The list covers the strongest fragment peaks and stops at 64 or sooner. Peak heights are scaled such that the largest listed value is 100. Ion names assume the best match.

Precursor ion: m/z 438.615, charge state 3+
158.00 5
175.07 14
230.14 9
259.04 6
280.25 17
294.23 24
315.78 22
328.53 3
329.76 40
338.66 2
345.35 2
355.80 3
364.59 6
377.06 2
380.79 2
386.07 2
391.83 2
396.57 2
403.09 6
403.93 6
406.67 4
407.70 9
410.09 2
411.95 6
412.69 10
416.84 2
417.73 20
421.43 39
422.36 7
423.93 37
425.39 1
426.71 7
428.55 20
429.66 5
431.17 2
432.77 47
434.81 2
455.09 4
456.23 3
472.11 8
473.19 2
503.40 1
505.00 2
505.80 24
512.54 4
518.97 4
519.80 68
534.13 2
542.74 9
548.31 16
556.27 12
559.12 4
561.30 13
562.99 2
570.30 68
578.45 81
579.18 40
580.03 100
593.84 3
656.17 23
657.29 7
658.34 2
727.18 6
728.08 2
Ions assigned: y1-NH3+ at 158.00, y1+ at 175.07, y2-NH3+ at 259.04, y5++ at 280.25, b1++ at 294.23, y6++ at 328.53, b2++ at 329.76, b4-H2O++ at 412.69, b4++ at 421.43, p-H2O+++ at 432.77, y4+ at 472.11, y4+ 13C at 473.19, b6++ at 519.80, y5+ at 559.12, b7-H2O++ at 561.30, b7++ at 570.30, y6+ at 656.17, y6+ 13C at 657.29, y7+ at 727.18, y7+ 13C at 728.08
Peptide candidates:
1. [TMT6plex]-K[TMT6plex]APSPVTR (0.98)
Modified residues: a TMT 6/10/11-plex tag on the N-terminus and a TMT 6/10/11-plex tag on K1 | Calculated mass: 1312.8233 Da | Matched intensity: 45% | Bonds covered: 6 of 7 | Taxon: Mus musculus | Precursor neutral mass: 1312.823 Da | Stretches of unproven order: P5-V6

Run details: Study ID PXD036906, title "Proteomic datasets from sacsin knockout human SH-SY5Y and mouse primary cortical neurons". The sample analysed here came from Mus musculus. Proteolytic enzyme: trypsin. Fragmentation | CID. The fragment scans are low resolution (about ±0.5 m/z).